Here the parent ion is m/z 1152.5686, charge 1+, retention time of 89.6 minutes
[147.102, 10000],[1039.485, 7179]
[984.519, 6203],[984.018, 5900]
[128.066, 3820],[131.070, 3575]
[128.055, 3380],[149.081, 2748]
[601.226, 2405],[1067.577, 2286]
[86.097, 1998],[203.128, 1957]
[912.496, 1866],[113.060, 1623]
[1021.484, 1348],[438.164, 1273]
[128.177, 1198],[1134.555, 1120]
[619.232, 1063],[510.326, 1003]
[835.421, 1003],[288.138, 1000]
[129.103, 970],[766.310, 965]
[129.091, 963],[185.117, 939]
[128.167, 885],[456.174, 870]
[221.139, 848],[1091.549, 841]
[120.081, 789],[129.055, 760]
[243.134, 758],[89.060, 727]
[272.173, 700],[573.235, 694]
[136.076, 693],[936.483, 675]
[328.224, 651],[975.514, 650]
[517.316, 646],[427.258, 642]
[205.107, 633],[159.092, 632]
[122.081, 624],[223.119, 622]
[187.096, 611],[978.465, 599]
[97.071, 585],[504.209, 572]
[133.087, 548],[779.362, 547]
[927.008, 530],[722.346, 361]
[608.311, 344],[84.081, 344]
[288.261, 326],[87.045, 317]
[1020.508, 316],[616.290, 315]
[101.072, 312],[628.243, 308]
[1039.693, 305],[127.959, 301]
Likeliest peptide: (-17.03)-QEQSYFVRL (near certain, 99%)
Mods: cyclisation to pyroglutamate on the N-terminus
Mass error: +0.2 ppm
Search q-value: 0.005
Species: Homo sapiens
Observed mass: 1151.561 Da
Residues the ladder does not order: Q1-E2, Q3-S4, V7-R8
Assignments:
* 912.496 = y7
* 456.174 = b4
* 619.232 = b5
* 766.310 = b6
* 1021.484 = b8
* 517.316 = y4-17
* 438.164 = b4-18
* 601.226 = b5-18
* 1134.555 = prec-18
* 86.097 = L/I immonium
* 101.072 = Q immonium
* 120.081 = F immonium
* 136.076 = Y immonium

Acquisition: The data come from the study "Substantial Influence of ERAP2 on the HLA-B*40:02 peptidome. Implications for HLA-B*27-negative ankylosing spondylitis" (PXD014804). The sample was taken from Homo sapiens. Recorded for this sample: strain: HMy2.C1R transfected with HLA-B*40:02; material: B lymphoblastoid cells; extract: HLA class I-bound peptides (W6/32 immunoaffinity, acid elution). Sample preparation did not include digestion with a protease. Precursors were fragmented using HCD; instrument: Q Exactive.